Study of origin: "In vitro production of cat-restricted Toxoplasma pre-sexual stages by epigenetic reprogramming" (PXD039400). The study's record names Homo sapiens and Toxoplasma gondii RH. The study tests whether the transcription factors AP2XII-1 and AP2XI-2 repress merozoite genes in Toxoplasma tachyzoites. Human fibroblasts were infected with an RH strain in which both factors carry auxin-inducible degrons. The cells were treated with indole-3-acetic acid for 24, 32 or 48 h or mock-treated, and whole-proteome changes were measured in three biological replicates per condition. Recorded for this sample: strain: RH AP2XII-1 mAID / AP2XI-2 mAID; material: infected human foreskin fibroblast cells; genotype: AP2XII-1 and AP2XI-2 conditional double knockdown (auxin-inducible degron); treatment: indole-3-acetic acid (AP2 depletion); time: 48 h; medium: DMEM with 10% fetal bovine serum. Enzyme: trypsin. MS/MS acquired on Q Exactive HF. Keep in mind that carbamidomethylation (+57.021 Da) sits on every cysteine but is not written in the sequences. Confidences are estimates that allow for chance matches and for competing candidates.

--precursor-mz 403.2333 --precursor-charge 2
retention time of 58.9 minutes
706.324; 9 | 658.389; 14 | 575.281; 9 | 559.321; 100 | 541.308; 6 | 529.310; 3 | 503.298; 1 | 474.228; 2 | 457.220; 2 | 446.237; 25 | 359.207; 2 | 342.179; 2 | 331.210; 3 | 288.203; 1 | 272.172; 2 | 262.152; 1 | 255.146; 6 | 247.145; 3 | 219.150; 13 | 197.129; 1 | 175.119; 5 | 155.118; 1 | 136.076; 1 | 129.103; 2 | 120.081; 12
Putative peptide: FVLSSPR
Probability correct: 0.99
Chemical formula: C37H60N10O10; Calculated monoisotopic mass: 804.4494 Da; Matched intensity: 84%; Bond coverage: 6 of 6; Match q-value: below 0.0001; Neutral mass: 804.452 Da; Residues the ladder does not order: none
Ion assignments: 120.081 is immonium F, 175.119 is y1, 219.150 is a2, 247.145 is b2, 255.146 is y2-NH3, 272.172 is y2, 342.179 is y3-NH3, 359.207 is y3, 446.237 is y4, 541.308 is y5-H2O, 559.321 is y5, 658.389 is y6